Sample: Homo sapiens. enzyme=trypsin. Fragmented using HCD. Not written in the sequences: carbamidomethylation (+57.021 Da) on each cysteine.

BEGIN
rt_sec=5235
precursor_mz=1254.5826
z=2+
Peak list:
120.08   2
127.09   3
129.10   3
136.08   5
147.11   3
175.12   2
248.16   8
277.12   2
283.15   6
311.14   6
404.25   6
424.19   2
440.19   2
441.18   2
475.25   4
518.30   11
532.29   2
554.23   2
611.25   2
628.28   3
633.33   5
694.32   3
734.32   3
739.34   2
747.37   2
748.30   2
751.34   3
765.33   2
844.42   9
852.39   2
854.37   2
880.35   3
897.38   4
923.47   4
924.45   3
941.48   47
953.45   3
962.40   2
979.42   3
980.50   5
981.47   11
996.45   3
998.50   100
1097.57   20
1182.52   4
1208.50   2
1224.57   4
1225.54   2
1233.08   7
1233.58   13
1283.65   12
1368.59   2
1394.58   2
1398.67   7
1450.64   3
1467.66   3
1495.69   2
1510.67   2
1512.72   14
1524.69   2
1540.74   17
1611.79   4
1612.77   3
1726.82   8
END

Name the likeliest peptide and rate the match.
YFENGK[Carbamyl]DVNDWVGPPNDNGVTK (confidence 0.99)

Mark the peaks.
immonium F = 120.08 | y1-H2O = 129.10 | immonium Y = 136.08 | y1 = 147.11 | y2 = 248.16 | int FE = 277.12 | a2 = 283.15 | b2 = 311.14 | y4 = 404.25 | int PPND = 424.19 | b3 = 440.19 | int PNDN = 441.18 | y5 = 518.30 | b4 = 554.23 | b5 = 611.25 | y6 = 633.33 | y7 = 747.37 | b6-NH3 = 765.33 | y8 = 844.42 | b7-NH3 = 880.35 | b7 = 897.38 | y9-H2O = 923.47 | y9-NH3 = 924.45 | y9 = 941.48 | b8-NH3 = 979.42 | y10-NH3 = 981.47 | b8 = 996.45 | y10 = 998.50 | y11 = 1097.57 | b10-NH3 = 1208.50 | y12 = 1283.65 | b11-NH3 = 1394.58 | y13 = 1398.67 | y14-NH3 = 1495.69 | b12 = 1510.67 | y14 = 1512.72 | y15 = 1611.79 | y16 = 1726.82

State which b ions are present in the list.
b2, b3, b4, b5, b7, b8 and b12.

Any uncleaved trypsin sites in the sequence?
Zero missed sites.

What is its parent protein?
Alpha-amylase 1A (AMY1A, P0DUB6), residues 362 to 383 (not unique: other genes encoding it, 2).

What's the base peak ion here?
The peak at m/z 998.50 is y10: the last 10 residues (GPPNDNGVTK), charge 1+.